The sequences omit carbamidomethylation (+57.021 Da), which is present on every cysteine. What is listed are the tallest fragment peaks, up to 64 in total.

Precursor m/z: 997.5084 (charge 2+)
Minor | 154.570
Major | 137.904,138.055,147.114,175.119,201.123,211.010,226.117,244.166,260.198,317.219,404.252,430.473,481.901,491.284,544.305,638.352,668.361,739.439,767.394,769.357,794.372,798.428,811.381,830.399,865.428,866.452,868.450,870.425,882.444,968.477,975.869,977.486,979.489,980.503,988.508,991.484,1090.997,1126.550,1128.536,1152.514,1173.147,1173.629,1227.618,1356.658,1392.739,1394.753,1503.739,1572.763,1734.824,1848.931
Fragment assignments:
147.11  y1
260.20  y2
317.22  y3
404.25  y4
491.28  y5
638.35  y6
767.39  y7
830.40  b15-H2O++
866.45  y8
979.49  b9-H2O
988.51  prec-H2O++
1126.55  y10
1128.54  b10
1227.62  b11
1356.66  b12
1503.74  b13
1572.76  b14-H2O
1734.82  b16
Putative peptide: GLRNVQAEEMVEFSSGLK (firm)
Modified residues: none; Monoisotopic mass: 1992.9939 Da; Precursor error: +4.2 ppm; Matched intensity: 56%; Bonds covered: 9 of 17; Protein match: ATP synthase F(1) complex subunit alpha, mitochondrial (Atp5f1a, Q03265); Measured neutral mass: 1993.002 Da; Specificity: one end was not made by the enzyme; Order taken from the database: G1-E8, E9-M10

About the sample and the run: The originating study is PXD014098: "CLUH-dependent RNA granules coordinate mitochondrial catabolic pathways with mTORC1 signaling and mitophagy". The biological source of the sample is Mus musculus. The sample: material: primary hepatocytes; genotype: liver-specific Cluh knockout. Proteolytic enzyme: trypsin. The instrument in this experiment was Q Exactive; ions were fragmented by HCD.